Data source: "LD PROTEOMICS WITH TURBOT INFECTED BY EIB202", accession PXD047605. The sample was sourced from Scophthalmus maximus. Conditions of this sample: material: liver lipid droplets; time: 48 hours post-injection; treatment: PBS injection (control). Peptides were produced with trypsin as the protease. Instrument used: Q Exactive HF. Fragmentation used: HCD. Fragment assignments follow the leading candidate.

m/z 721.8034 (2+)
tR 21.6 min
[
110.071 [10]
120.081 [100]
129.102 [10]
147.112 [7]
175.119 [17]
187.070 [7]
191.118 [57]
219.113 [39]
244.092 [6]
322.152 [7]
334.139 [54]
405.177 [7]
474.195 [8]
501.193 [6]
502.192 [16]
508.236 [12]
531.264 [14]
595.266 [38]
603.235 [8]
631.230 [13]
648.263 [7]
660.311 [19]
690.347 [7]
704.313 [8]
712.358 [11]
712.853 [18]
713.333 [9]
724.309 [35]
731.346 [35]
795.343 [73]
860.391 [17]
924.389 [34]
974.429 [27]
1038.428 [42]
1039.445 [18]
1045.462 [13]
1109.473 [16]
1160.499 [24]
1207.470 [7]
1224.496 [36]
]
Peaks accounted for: immonium F at 120.081 | y1 at 175.119 | internal AD at 187.070 | a2 at 191.118 | b2 at 219.113 | internal NE at 244.092 | y2 at 322.152 | b3 at 334.139 | b4 at 405.177 | internal AESW at 474.195 | b5-NH3 at 502.192 | y3 at 508.236 | y4-CH4SO at 531.264 | y4 at 595.266 | b6-NH3 at 631.230 | b6 at 648.263 | y5-CH4SO at 660.311 | y5 at 724.309 | y6-CH4SO at 731.346 | y6 at 795.343 | y7-CH4SO at 860.391 | y7 at 924.389 | y8-CH4SO at 974.429 | y8 at 1038.428 | y9 at 1109.473 | y10-CH4SO at 1160.499 | y10-NH3 at 1207.470 | y10 at 1224.496
Match: FADANEAESWM(+15.99)R [near certain]
Modifications: oxidation on M11; Elemental formula: C61H87N17O22S; Calculated mass: 1441.5932 Da; Precursor mass error: -0.7 ppm; Bonds covered: 10 of 11; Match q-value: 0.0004; Neutral mass: 1441.592 Da; Residues whose order the peaks leave open: F1-A2